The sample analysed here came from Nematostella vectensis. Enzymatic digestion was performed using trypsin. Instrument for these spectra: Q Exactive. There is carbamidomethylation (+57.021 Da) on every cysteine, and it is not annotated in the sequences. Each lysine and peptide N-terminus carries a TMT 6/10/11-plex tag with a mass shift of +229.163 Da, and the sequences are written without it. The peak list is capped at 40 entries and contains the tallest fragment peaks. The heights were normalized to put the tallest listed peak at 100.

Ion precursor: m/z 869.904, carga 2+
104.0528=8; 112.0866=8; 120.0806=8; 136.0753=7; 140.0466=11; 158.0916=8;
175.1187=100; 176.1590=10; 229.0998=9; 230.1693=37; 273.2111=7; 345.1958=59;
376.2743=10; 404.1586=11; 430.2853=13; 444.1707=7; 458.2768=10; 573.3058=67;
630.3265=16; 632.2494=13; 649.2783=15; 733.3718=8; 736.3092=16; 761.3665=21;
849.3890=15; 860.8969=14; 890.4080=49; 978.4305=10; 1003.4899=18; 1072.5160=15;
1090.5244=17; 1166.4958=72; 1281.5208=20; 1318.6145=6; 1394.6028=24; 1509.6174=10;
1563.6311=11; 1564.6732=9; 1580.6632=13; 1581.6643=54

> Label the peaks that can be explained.
104.0528 is imm(M); 112.0866 is imm(R-NH3); 158.0916 is y1-NH3; 175.1187 is y1; 229.0998 is internal PM; 230.1693 is whole tag; 345.1958 is b1; 404.1586 is y3-NH3; 430.2853 is a2; 458.2768 is b2; 573.3058 is b3; 630.3265 is b4; 632.2494 is y5-NH3; 649.2783 is y5; 733.3718 is a5; 736.3092 is y6; 761.3665 is b5; 849.3890 is y7; 860.8969 is precursor-H2O++; 890.4080 is b6; 978.4305 is y8; 1003.4899 is b7; 1072.5160 is b8-H2O; 1090.5244 is b8; 1166.4958 is y10; 1281.5208 is y11; 1318.6145 is b10; 1394.6028 is y12; 1564.6732 is b12

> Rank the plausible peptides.
* DIDGMEISPMMDR | 99%

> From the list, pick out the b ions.
b1, b2, b3, b4, b5, b6, b7, b8, b10 and b12.

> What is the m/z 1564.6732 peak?
The ion b12 accounts for m/z 1564.6732: the first 12 residues (DIDGMEISPMMD), charge 1+.

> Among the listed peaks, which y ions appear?
y1, y5, y6, y7, y8, y10, y11 and y12.